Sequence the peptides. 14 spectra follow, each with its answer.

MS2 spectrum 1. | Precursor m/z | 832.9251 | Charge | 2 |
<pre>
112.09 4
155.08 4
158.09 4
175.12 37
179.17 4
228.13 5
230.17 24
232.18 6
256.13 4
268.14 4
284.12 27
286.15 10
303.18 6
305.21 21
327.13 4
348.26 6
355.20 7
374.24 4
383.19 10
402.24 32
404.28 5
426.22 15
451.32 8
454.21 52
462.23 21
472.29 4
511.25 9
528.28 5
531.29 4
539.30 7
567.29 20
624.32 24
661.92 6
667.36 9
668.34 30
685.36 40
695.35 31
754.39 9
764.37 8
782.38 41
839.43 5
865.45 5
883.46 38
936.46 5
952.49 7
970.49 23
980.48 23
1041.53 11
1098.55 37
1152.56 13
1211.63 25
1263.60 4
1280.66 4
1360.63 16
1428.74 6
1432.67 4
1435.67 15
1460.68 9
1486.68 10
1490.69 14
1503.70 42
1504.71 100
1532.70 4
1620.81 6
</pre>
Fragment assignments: {"175.12": "y1", "303.18": "y2", "402.24": "y3", "531.29": "y4", "685.36": "y6", "883.46": "y8", "970.49": "y9", "1041.53": "y10", "1098.55": "y11", "1211.63": "y12", "454.21": "b1", "567.29": "b2", "624.32": "b3", "695.35": "b4", "782.38": "b5", "980.48": "b7", "1263.60": "b10", "158.09": "y1-NH3", "286.15": "y2-NH3", "667.36": "y6-H2O", "668.34": "y6-NH3", "865.45": "y8-H2O", "952.49": "y9-H2O", "764.37": "b5-H2O", "426.22": "a1", "539.30": "a2", "754.39": "a5", "155.08": "int(PG)", "228.13": "int(VQ)", "256.13": "int(ASP)", "284.12": "int(PGE)", "383.19": "int(SPTP)", "511.25": "int(PGEVQ)", "112.09": "imm R-NH3", "305.21": "cleaved tag"}
First choice: [+304.2071]-C[+45.9877]LGASPTPGEVQR
Estimated confidence: 90%
Protein match: Calmodulin-like protein 4 (Calml4, Q91WQ9)

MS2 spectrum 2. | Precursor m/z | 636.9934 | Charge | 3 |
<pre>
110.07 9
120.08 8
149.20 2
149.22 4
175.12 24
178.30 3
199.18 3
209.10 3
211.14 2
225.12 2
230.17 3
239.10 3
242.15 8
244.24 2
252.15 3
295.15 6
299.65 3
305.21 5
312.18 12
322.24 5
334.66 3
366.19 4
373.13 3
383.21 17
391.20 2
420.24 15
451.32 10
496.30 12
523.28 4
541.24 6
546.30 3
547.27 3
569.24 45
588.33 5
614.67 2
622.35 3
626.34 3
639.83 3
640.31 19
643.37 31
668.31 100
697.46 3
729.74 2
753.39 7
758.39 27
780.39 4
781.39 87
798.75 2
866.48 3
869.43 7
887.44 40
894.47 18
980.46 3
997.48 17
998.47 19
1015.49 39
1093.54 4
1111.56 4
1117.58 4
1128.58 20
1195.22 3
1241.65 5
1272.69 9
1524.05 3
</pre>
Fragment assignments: {"175.12": "y1", "312.18": "y2", "383.21": "y3", "496.30": "y4", "643.37": "y5", "758.39": "y6", "887.44": "y7", "1015.49": "y8", "1128.58": "y9", "1241.65": "y10", "420.24": "b1", "569.24": "b2", "668.31": "b3", "781.39": "b4", "894.47": "b5", "295.15": "y2-NH3", "366.19": "y3-NH3", "626.34": "y5-NH3", "869.43": "y7-H2O", "997.48": "y8-H2O", "998.47": "y8-NH3", "1111.56": "y9-NH3", "541.24": "a2", "640.31": "a3", "753.39": "a4", "866.48": "a5", "209.10": "int(AH)", "242.15": "int(LQ)", "373.13": "int(QED)", "110.07": "imm H", "120.08": "imm F", "305.21": "cleaved tag"}
First choice: [+304.2071]-DC[+45.9877]VLLQEDFLAHR
Estimated confidence: 90%
Protein match: Uncharacterized protein KIAA2013 (Kiaa2013, Q91X21)

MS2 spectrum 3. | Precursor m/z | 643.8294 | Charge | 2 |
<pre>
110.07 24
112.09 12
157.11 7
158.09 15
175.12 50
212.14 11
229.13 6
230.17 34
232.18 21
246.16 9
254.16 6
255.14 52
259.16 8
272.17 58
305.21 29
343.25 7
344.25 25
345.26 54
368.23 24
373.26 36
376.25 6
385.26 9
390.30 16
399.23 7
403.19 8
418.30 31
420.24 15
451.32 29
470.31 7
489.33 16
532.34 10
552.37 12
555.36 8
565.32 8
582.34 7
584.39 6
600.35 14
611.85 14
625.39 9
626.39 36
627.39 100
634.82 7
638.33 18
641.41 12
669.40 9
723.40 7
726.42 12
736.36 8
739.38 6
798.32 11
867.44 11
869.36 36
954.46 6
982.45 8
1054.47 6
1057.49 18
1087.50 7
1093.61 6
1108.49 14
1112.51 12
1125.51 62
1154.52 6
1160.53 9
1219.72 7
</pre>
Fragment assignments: {"175.12": "y1", "246.16": "y2", "798.32": "y7", "869.36": "y8", "418.30": "b1", "489.33": "b2", "638.33": "b3", "739.38": "b4", "867.44": "b5", "157.11": "y1-H2O", "158.09": "y1-NH3", "229.13": "y2-NH3", "403.19": "y4-NH3", "390.30": "a1", "634.82": "precursor-H2O++", "112.09": "imm R-NH3", "305.21": "cleaved tag"}
First choice: [+304.2071]-IAC[+45.9877]TQSSAR
Estimated confidence: 90%
Protein match: Inhibitor of nuclear factor kappa-B kinase subunit alpha (Chuk, Q60680)

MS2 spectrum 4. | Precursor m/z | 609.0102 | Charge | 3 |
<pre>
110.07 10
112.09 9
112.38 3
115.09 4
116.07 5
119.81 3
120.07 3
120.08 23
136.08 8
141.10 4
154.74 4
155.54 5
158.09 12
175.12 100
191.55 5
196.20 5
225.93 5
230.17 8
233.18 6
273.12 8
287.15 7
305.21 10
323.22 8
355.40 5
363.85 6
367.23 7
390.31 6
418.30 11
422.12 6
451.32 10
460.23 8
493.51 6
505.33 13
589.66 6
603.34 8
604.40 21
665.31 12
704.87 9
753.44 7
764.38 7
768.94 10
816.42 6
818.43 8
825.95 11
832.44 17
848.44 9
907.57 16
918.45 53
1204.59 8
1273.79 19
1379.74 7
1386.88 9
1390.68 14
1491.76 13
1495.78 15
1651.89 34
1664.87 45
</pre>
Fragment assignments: {"175.12": "y1", "665.31": "y5", "764.38": "y6", "918.45": "y8", "418.30": "b1", "505.33": "b2", "604.40": "b3", "907.57": "b5", "1273.79": "b9", "1386.88": "b10", "825.95": "b12++", "158.09": "y1-NH3", "273.12": "y2-NH3", "422.12": "y3-NH3", "1204.59": "y10-NH3", "1390.68": "y12-NH3", "390.31": "a1", "603.34": "precursor-NH3+++", "367.23": "int(PGVL)", "112.09": "imm R-NH3", "120.08": "imm F", "305.21": "cleaved tag"}
First choice: [+304.2071]-LSVFRPGVLLC[+45.9877]DR
Estimated confidence: 90%
Protein match: Protein HTATIP2 (Htatip2, Q9Z2G9)

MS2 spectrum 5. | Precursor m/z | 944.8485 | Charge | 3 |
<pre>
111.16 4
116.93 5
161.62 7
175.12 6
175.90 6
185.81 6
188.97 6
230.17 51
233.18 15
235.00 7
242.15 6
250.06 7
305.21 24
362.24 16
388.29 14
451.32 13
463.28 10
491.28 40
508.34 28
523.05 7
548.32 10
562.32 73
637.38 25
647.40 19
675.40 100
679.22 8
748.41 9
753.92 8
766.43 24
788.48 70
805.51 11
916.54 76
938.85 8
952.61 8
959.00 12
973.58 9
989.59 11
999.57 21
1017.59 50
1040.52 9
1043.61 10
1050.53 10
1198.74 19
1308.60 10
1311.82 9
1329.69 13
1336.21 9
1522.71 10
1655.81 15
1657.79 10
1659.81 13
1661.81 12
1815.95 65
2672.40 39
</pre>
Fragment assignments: {"451.32": "y1", "508.34": "y2", "637.38": "y3", "766.43": "y4", "1198.74": "y5", "1311.82": "y6", "1815.95": "y10", "959.00": "y11++", "362.24": "b1", "491.28": "b2", "562.32": "b3", "675.40": "b4", "788.48": "b5", "916.54": "b6", "1017.59": "b7", "748.41": "y4-H2O", "647.40": "y6-H2O++", "999.57": "b7-H2O", "463.28": "a2", "989.59": "a7", "938.85": "precursor-H2O+++", "242.15": "int(LQ)", "1050.53": "int(PEC[+45.9877]EIK[+304.2071])", "305.21": "cleaved tag"}
First choice: [+304.2071]-GEALLQTPEC[+45.9877]EIK[+304.2071]EEGK[+304.2071]
Estimated confidence: 90%
Protein match: Titin (Ttn, A2ASS6)

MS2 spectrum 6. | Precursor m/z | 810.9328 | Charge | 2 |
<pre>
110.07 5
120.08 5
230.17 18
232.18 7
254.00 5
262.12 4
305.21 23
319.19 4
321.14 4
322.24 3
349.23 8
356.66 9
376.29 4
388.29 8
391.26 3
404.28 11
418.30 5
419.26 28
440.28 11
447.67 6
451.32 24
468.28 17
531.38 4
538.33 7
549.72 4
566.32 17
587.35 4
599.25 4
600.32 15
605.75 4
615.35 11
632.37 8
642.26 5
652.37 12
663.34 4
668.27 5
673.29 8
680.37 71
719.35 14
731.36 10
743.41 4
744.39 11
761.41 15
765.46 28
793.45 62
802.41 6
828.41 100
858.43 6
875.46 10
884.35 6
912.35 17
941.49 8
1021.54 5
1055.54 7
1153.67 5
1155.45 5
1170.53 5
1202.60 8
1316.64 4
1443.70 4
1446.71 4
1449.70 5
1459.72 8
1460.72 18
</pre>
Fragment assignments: {"451.32": "y1", "600.32": "y2", "731.36": "y3", "828.41": "y4", "941.49": "y5", "1055.54": "y6", "1202.60": "y7", "419.26": "b1", "566.32": "b2", "680.37": "b3", "793.45": "b4", "1021.54": "b6", "663.34": "b3-NH3", "391.26": "a1", "538.33": "a2", "652.37": "a3", "765.46": "a4", "802.41": "precursor-NH3++", "262.12": "int(FN)", "120.08": "imm F", "305.21": "cleaved tag"}
First choice: [+304.2071]-NFNLPMC[+45.9877]K[+304.2071]
Estimated confidence: 90%
Protein match: Succinyl-CoA:3-ketoacid coenzyme A transferase 1, mitochondrial (Oxct1, Q9D0K2)

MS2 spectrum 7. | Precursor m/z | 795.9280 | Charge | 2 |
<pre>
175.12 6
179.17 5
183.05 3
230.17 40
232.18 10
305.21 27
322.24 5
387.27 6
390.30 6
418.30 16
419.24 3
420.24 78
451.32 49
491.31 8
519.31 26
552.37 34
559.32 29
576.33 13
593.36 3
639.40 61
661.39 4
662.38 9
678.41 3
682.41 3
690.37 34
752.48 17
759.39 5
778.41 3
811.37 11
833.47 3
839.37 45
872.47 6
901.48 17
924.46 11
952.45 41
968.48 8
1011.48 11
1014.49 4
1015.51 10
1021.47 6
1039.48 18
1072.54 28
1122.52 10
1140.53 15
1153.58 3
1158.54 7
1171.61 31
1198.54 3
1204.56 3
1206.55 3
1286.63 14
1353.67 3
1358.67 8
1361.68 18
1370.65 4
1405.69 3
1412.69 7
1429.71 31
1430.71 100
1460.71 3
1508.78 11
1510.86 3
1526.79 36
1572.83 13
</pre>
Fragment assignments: {"451.32": "y1", "552.37": "y2", "639.40": "y3", "752.48": "y4", "901.48": "y5", "1015.51": "y6", "1072.54": "y7", "1171.61": "y8", "420.24": "b1", "519.31": "b2", "576.33": "b3", "690.37": "b4", "839.37": "b5", "952.45": "b6", "1039.48": "b7", "1140.53": "b8", "1021.47": "b7-H2O", "1122.52": "b8-H2O", "491.31": "a2", "662.38": "a4", "811.37": "a5", "924.46": "a6", "305.21": "cleaved tag"}
First choice: [+304.2071]-DVGNC[+45.9877]ISTK[+304.2071]
Estimated confidence: 90%
Protein match: Protein 4.2 (Epb42, P49222)

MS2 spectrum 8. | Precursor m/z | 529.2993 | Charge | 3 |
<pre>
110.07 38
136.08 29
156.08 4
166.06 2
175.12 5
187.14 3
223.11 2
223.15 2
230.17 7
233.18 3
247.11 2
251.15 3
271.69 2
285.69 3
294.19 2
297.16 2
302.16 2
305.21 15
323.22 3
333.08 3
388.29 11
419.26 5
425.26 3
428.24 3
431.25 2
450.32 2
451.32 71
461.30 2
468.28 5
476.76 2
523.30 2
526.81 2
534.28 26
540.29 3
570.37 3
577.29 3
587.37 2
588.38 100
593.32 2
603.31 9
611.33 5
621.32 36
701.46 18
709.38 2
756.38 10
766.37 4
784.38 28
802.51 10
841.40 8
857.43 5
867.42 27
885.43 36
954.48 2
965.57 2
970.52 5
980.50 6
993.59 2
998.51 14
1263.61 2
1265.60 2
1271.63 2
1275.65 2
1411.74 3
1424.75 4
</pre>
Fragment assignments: {"451.32": "y1", "588.38": "y2", "701.46": "y3", "802.51": "y4", "965.57": "y5", "526.81": "y6++", "419.26": "b1", "534.28": "b2", "621.32": "b3", "784.38": "b4", "885.43": "b5", "998.51": "b6", "570.37": "y2-H2O", "603.31": "b3-H2O", "766.37": "b4-H2O", "867.42": "b5-H2O", "980.50": "b6-H2O", "593.32": "a3", "756.38": "a4", "857.43": "a5", "970.52": "a6", "523.30": "precursor-H2O+++", "223.15": "int(LH-CO)", "251.15": "int(LH)", "110.07": "imm H", "136.08": "imm Y", "305.21": "cleaved tag"}
First choice: [TMTpro]-NDSYTLHK[TMTpro]
Estimated confidence: 99%
Protein match: 26S proteasome regulatory subunit 8 (Psmc5, P62196)

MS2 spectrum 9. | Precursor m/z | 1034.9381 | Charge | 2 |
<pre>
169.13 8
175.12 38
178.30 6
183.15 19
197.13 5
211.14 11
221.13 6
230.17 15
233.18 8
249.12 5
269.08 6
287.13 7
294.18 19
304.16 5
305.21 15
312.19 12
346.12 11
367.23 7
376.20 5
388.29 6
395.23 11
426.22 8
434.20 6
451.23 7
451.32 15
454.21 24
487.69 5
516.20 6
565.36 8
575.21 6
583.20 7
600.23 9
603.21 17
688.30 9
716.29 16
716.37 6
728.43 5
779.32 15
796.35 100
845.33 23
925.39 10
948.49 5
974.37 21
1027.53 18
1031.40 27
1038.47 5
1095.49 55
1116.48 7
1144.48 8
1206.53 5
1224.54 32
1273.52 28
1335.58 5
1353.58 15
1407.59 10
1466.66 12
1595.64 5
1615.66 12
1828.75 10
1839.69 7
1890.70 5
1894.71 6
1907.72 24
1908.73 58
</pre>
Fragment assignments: {"175.12": "y1", "304.16": "y2", "451.23": "y3", "600.23": "y4", "796.35": "y6", "925.39": "y7", "1038.47": "y8", "1095.49": "y9", "1224.54": "y10", "1353.58": "y11", "1466.66": "y12", "1615.66": "y13", "454.21": "b1", "603.21": "b2", "716.29": "b3", "845.33": "b4", "974.37": "b5", "1031.40": "b6", "1144.48": "b7", "1273.52": "b8", "287.13": "y2-NH3", "434.20": "y3-NH3", "583.20": "y4-NH3", "779.32": "y6-NH3", "1206.53": "y10-H2O", "1335.58": "y11-H2O", "426.22": "a1", "575.21": "a2", "688.30": "a3", "1116.48": "a7", "169.13": "int(PV-CO)", "197.13": "int(PV)", "346.12": "int(PVC[+45.9877])", "305.21": "cleaved tag"}
First choice: [+304.2071]-C[+45.9877]C[+45.9877]LEEGLEPVC[+45.9877]FER
Estimated confidence: 90%
Protein match: Flavin-containing monooxygenase 5 (Fmo5, P97872)

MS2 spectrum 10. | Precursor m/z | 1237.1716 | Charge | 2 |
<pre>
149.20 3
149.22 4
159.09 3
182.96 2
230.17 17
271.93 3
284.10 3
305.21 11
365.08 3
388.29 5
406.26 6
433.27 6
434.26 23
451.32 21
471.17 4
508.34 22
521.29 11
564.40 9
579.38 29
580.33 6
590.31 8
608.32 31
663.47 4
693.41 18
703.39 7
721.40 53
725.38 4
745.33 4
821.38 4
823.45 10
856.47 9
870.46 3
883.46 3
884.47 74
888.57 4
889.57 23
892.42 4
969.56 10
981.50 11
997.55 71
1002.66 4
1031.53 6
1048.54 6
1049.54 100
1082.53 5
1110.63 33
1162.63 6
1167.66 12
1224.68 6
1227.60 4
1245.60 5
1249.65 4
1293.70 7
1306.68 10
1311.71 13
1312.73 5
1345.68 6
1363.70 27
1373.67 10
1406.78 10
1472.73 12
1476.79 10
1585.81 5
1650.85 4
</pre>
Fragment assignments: {"451.32": "y1", "508.34": "y2", "579.38": "y3", "823.45": "y5", "1049.54": "y7", "1162.63": "y8", "1249.65": "y9", "1306.68": "y10", "1363.70": "y11", "1476.79": "y12", "434.26": "b1", "521.29": "b2", "608.32": "b3", "721.40": "b4", "884.47": "b5", "997.55": "b6", "1110.63": "b7", "1167.66": "b8", "1224.68": "b9", "1311.71": "b10", "1031.53": "y7-H2O", "1345.68": "y11-H2O", "590.31": "b3-H2O", "703.39": "b4-H2O", "1293.70": "b10-H2O", "1406.78": "b11-H2O", "406.26": "a1", "580.33": "a3", "693.41": "a4", "856.47": "a5", "969.56": "a6", "471.17": "int(PEED)", "305.21": "cleaved tag"}
First choice: [TMTpro]-ESSIYLIGGSIPEEDAGK[TMTpro]
Estimated confidence: 99%
Protein match: Omega-amidase NIT2 (Nit2, Q9JHW2)

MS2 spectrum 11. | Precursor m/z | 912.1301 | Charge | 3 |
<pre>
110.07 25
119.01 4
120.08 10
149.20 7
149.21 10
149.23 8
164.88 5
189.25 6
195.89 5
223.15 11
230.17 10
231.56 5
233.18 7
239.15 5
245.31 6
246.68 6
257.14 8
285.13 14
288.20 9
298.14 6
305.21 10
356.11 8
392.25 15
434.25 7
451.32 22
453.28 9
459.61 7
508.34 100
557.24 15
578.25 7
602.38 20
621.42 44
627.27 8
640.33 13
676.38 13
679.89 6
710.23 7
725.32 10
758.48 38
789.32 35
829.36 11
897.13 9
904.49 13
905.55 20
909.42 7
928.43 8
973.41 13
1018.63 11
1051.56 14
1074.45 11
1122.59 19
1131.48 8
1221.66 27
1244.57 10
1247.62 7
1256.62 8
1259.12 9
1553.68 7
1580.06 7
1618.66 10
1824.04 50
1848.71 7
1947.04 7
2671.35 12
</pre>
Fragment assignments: {"451.32": "y1", "508.34": "y2", "621.42": "y3", "758.48": "y4", "905.55": "y5", "453.28": "y5++", "1018.63": "y6", "392.25": "b1", "640.33": "b3", "789.32": "b4", "973.41": "b6", "1074.45": "b7", "1131.48": "b8", "1244.57": "b9", "725.32": "b4-CH4SO", "1553.68": "b12-CH4SO", "257.14": "int(FH-CO)", "285.13": "int(FH)", "110.07": "imm H", "120.08": "imm F", "305.21": "cleaved tag"}
First choice: [+304.2071]-SM[+15.9949]TC[+45.9877]PSTGLEEDVLFHIGK[+304.2071]
Estimated confidence: 90%
Protein match: 2-oxoglutarate dehydrogenase complex component E1 (Ogdh, Q60597)

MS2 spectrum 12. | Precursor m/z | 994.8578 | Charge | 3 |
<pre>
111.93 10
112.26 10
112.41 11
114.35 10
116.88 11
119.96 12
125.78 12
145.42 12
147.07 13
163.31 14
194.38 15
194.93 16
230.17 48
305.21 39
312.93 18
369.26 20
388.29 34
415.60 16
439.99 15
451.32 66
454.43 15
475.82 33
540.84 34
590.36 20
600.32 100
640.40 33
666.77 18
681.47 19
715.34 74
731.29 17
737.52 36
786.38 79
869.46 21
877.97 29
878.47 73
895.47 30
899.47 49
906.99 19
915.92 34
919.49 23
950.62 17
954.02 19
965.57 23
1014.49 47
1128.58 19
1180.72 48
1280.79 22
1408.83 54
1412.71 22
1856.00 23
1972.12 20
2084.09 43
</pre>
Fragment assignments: {"451.32": "y1", "600.32": "y2", "715.34": "y3", "786.38": "y4", "899.47": "y5", "1014.49": "y6", "737.52": "b1", "369.26": "b1++", "950.62": "b3", "475.82": "b3++", "1180.72": "b5", "640.40": "b6++", "1408.83": "b7", "877.97": "b11++", "1856.00": "b12", "2084.09": "b14", "869.46": "b11-NH3++", "919.49": "b12-H2O++", "305.21": "cleaved tag"}
First choice: [+304.2071]-K[+304.2071]VNETVESGSDTLDLADC[+45.9877]K[+304.2071]
Estimated confidence: 90%
Protein match: Leucine-rich repeat-containing protein 20 (Lrrc20, Q8CI70)

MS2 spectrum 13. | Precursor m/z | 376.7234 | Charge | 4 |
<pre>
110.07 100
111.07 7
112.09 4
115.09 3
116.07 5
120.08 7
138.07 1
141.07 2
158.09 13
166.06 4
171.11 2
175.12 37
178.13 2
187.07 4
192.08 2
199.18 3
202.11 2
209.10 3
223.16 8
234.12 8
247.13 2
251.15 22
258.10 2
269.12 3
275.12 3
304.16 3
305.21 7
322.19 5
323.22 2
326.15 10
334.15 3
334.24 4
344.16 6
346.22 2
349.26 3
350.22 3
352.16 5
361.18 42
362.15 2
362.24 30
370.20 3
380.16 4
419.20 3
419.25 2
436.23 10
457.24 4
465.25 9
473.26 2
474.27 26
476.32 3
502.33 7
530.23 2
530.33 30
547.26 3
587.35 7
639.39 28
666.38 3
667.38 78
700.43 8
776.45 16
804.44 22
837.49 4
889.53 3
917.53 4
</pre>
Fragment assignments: {"175.12": "y1", "304.16": "y2", "361.18": "y3", "474.27": "y4", "587.35": "y5", "700.43": "y6", "837.49": "y7", "419.25": "y7++", "362.24": "b1", "530.33": "b3", "667.38": "b4", "804.44": "b5", "917.53": "b6", "158.09": "y1-NH3", "344.16": "y3-NH3", "457.24": "y4-NH3", "334.24": "a1", "502.33": "a3", "639.39": "a4", "776.45": "a5", "889.53": "a6", "171.11": "int(LG)", "187.07": "int(GE)", "209.10": "int(AH)", "223.16": "int(HL-CO)", "247.13": "int(HH-CO)", "251.15": "int(HL)", "275.12": "int(HH)", "110.07": "imm H", "112.09": "imm R-NH3", "305.21": "cleaved tag", "111.07": "imm H 13C"}
First choice: [TMTpro]-GPAHHLLLGER
Estimated confidence: 99%
Protein match: Nicotinate-nucleotide pyrophosphorylase [carboxylating] (Qprt, Q91X91)

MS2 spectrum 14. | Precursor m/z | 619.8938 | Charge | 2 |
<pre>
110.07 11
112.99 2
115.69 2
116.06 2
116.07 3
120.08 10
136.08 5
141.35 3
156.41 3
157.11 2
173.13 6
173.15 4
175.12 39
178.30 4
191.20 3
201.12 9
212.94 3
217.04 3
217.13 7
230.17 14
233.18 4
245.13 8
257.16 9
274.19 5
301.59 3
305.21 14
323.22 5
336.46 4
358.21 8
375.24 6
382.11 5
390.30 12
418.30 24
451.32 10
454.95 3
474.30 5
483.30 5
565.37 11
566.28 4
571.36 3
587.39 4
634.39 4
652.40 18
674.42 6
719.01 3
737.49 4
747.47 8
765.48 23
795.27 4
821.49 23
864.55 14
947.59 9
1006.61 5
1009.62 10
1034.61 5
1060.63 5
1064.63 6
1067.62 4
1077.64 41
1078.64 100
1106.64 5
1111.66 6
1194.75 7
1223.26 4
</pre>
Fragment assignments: {"175.12": "y1", "274.19": "y2", "375.24": "y3", "474.30": "y4", "587.39": "y5", "674.42": "y6", "821.49": "y7", "418.30": "b1", "565.37": "b2", "652.40": "b3", "765.48": "b4", "864.55": "b5", "157.11": "y1-H2O", "257.16": "y2-NH3", "358.21": "y3-NH3", "634.39": "b3-H2O", "747.47": "b4-H2O", "947.59": "b6-H2O", "390.30": "a1", "737.49": "a4", "120.08": "imm F", "305.21": "cleaved tag"}
First choice: [TMTpro]-IFSIVTVR
Estimated confidence: 99%

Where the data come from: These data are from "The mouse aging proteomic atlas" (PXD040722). The sample is from Mus musculus. The proteins underwent trypsin digestion. MS instrument: Orbitrap Fusion Lumos.